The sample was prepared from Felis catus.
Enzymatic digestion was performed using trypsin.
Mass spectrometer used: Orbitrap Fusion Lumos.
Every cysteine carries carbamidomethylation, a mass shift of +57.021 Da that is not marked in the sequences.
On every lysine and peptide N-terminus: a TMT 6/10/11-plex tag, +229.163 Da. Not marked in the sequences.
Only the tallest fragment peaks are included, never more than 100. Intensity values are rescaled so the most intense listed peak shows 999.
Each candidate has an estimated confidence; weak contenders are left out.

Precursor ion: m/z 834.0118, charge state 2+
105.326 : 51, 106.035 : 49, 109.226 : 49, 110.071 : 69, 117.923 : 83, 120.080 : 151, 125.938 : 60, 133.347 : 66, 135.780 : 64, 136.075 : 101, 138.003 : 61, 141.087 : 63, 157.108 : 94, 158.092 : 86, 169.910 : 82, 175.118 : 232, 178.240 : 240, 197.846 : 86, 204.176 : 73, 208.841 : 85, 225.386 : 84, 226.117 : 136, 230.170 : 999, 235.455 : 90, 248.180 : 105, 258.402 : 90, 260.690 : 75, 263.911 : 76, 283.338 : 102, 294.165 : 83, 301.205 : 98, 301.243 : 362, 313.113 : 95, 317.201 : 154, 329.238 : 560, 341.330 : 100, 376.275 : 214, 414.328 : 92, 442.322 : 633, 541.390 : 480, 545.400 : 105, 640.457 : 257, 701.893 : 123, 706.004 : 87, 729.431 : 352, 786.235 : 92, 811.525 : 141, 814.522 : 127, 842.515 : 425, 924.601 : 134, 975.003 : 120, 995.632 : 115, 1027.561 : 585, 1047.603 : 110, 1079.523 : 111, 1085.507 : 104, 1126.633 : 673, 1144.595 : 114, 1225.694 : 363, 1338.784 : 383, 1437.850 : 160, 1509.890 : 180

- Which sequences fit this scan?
  VLVVGGGIAGLGAAQR 99%

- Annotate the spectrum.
  175.118 y1
1027.561 y12
1126.633 y13
1225.694 y14
1338.784 y15
329.238 b1
442.322 b2
541.390 b3
640.457 b4
811.525 b7
924.601 b8
995.632 b9
157.108 y1-18
158.092 y1-17
301.243 a1
414.328 a2
230.170 tag ion

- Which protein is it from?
  Amine oxidase domain-containing protein (PAOX, A0ABI7X9X9), residues 17 to 32.

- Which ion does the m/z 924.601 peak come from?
  At m/z 924.601 the ion is b8, which denotes the first 8 residues (VLVVGGGI), charge 1+.

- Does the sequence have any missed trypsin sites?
  Zero missed sites.

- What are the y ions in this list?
  y1, y12, y13, y14 and y15.